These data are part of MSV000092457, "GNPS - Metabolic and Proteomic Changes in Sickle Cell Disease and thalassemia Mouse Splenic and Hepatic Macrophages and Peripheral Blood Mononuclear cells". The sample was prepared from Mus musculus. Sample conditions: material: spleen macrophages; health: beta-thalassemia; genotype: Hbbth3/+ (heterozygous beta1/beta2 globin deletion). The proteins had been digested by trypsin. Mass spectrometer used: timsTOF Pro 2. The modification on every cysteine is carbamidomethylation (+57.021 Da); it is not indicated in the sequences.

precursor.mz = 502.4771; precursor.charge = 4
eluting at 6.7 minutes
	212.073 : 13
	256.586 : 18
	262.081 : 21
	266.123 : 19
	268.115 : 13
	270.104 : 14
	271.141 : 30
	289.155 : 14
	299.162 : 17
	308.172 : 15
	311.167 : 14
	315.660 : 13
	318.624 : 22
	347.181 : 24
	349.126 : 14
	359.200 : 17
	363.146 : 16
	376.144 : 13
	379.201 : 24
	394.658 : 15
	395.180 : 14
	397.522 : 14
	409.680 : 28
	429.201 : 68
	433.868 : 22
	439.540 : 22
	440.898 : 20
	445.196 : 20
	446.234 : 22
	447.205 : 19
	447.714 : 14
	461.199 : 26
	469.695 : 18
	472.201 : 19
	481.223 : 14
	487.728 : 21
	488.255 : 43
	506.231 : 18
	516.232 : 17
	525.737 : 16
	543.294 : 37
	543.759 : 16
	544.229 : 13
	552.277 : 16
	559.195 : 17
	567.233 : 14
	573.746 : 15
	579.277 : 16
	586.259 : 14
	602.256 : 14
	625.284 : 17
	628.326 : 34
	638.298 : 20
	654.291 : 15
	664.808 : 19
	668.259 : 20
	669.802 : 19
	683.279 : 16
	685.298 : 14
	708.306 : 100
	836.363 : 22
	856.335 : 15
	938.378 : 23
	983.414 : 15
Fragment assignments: y2 at 289.155, y4 at 488.255, y6 at 708.306, y7 at 836.363, y9 2+ at 543.759, y10 2+ at 579.277, y15 3+ at 586.259, b8 2+ at 461.199, b11 3+ at 433.868, b3-H2O at 347.181, b12-H2O 2+ at 669.802
Call: HLNSHM[+15.9949]NALHQGM[+31.9898]QANR [outside chance]
Neutral mass: 2005.879 Da